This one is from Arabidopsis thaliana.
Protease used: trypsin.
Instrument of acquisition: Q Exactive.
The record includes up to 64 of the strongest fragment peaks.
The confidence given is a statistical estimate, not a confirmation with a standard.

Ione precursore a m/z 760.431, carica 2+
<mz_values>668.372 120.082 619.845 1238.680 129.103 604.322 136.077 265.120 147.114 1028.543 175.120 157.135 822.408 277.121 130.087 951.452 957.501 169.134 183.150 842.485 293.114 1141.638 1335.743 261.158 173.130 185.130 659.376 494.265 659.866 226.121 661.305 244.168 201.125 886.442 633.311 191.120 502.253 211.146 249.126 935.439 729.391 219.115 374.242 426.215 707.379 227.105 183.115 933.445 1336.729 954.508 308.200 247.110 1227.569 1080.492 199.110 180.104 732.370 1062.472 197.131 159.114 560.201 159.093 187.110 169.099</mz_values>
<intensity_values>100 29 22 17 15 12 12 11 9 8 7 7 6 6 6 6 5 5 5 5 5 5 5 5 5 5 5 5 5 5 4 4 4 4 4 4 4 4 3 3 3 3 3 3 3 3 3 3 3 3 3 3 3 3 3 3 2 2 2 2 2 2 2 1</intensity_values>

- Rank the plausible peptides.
  ALPPLADLARPEEK, probability 0.99

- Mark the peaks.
  147.11 (y1); 502.25 (y4); 729.39 (y6); 842.49 (y7); 957.50 (y8); 1028.54 (y9); 1141.64 (y10); 1238.68 (y11); 619.85 (y11^2+); 1335.74 (y12); 668.37 (y12^2+); 185.13 (b2); 129.10 (y1-H2O); 130.09 (y1-NH3); 659.38 (y12-H2O^2+); 659.87 (y12-NH3^2+); 157.14 (a2); 183.15 (LP-CO internal); 199.11 (PE-CO internal); 211.15 (LP internal); 227.11 (PE internal); 308.20 (LPP internal); 494.27 (PPLAD internal)

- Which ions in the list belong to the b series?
  b2.

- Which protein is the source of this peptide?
  Probable glutamyl endopeptidase, chloroplastic (GEP, Q8VZF3), residues 145 to 158; the same sequence is also encoded elsewhere (other genes: 4).